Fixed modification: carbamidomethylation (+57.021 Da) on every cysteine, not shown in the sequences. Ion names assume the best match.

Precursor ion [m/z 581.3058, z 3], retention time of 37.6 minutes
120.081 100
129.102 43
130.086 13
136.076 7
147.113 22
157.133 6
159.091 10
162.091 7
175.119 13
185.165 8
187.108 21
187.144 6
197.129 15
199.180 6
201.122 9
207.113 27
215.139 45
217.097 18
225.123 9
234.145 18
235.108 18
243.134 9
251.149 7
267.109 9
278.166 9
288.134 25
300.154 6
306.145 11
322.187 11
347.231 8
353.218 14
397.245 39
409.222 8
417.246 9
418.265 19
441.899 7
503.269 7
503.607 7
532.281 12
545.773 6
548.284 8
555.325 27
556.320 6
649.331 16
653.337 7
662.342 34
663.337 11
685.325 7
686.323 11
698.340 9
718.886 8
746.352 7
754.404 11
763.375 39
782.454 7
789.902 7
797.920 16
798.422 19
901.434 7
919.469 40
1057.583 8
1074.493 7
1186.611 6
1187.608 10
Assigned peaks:
- y1, 147.11
- y2, 234.15
- y3, 347.23
- y4, 418.27
- y5, 555.33
- y5++, 278.17
- y7, 782.45
- y9, 1057.58
- y10, 1186.61
- y11++, 662.34
- y12++, 718.89
- y13++, 754.40
- y13+++, 503.27
- y14++, 797.92
- y14+++, 532.28
- b2, 235.11
- b3, 306.15
- b6, 685.33
- b9, 1074.49
- b12++, 698.34
- y1-H2O, 129.10
- y1-NH3, 130.09
- y4-NH3++, 201.12
- y11-H2O++, 653.34
- b2-H2O, 217.10
- b3-H2O, 288.13
- a2, 207.11
- int(LH), 251.15
- int(HE), 267.11
- int(ALH), 322.19
- int(SALH), 409.22
- imm F, 120.08
- y13+++ M+1, 503.61
- y14++ M+1, 798.42
Best match: FSALHEFQNLHALSK - almost certain, 99%
Formula: C80H120N22O22
Matched intensity: 58%
From protein: Glycogen [starch] synthase (PSYICH_LOCUS8756, A0A9P0GFC7)
Residues: 299-313
Taxon: Psylliodes chrysocephalus
Observed mass: 1740.896 Da

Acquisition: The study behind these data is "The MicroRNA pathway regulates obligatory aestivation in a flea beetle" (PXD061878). Species: Psylliodes chrysocephalus. Sample details: material: whole body, adult females (pool of 4). The sample was digested using trypsin. Data were collected with HCD fragmentation on Q Exactive.